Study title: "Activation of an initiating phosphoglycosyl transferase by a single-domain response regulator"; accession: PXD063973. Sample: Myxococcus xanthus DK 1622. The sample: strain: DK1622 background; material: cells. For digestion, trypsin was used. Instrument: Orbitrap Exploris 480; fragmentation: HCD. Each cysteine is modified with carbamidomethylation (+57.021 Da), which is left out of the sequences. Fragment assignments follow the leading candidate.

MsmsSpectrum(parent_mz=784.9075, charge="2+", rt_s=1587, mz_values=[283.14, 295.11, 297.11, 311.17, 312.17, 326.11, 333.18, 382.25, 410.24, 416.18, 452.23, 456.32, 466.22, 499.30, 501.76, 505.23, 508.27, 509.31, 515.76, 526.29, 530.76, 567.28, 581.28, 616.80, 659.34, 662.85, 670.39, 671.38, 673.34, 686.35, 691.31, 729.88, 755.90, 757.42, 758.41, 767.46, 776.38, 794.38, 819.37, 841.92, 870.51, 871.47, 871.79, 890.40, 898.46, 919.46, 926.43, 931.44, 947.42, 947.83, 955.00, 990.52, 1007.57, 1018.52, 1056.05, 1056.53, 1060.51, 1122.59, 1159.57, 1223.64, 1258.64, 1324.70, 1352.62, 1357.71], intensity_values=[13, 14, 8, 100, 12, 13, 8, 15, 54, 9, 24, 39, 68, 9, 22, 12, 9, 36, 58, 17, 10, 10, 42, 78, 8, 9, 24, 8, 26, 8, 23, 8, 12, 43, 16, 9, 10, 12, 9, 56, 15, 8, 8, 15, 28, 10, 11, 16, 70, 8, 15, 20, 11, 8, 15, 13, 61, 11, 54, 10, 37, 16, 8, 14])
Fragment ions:
333.18	y3+
505.23	y5+
691.31	y6+
819.37	y7+
890.40	y8+
947.42	y9+
1060.51	y10+
530.76	y10++
1159.57	y11+
1258.64	y12+
1357.71	y13+
311.17	b3+
410.24	b4+
509.31	b5+
382.25	a4+
776.38	precursor-NH3++
ID: PNVVVIGAQWGDEGK (confidence 98%)
Modified residues: none | Chemical formula: C70H109N19O22 | Precursor error: +0.6 ppm | Explained intensity: 37% | Protein match: Adenylosuccinate synthetase (purA, Q1D936) | Protein positions: 2-16 | Order not shown by the fragments: P1-N2, G11-D12, E13-K15
Another precursor seems to contribute: ATQDIHGAHVMALLGDSVTTDHISPAGNIAK (4+), giving y7+ 670.39, y8+ 757.42, b8+ 794.38, y9+ 870.51, b9+ 931.44, y10+ 1007.57, y11+ 1122.59, y12+ 1223.64